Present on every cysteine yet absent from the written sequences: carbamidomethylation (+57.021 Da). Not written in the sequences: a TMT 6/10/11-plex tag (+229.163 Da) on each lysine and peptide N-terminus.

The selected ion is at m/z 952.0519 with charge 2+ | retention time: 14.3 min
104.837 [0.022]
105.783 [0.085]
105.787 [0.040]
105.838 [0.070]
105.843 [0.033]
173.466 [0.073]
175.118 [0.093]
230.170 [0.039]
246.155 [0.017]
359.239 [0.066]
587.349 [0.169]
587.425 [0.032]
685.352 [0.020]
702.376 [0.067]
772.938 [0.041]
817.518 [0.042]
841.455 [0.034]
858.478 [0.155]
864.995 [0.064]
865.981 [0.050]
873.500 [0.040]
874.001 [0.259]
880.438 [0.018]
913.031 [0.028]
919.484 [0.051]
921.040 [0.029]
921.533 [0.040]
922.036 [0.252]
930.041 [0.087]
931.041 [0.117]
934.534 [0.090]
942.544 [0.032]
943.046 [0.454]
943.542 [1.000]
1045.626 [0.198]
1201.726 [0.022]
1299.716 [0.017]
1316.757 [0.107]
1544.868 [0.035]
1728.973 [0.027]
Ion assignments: 175.118 = y1; 230.170 = whole tag; 246.155 = y2; 359.239 = y3; 587.349 = y5; 587.425 = b1; 685.352 = y6-NH3; 702.376 = y6; 772.938 = b9^2; 817.518 = b3; 841.455 = y7-NH3; 858.478 = y7; 864.995 = b11^2; 943.046 = parent-H2O^2; 943.542 = parent-NH3^2; 1045.626 = b5; 1201.726 = b6; 1299.716 = b7-NH3; 1316.757 = b7; 1544.868 = b9; 1728.973 = b11
Best candidate: KTELDRDVEIAR
Reliability: almost certain
PTMs: only the fixed ones | Precursor mass error: -2.5 ppm | Share of listed intensity explained: 66% | Bonds covered: 8 of 11 | Order taken from the database: T2-E3, L4-D5, V8-E9

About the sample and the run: The sample comes from Thermochaetoides thermophila. The sample: strain: CGMCC 3.17990; material: mycelium; medium: CCM medium; time: 3 days growth; temperature: 30, 50 and 55 °C mixed in one TMT set; fraction: 12. Proteins were proteolysed with trypsin. Instrument: Q Exactive Plus (fragmentation by HCD).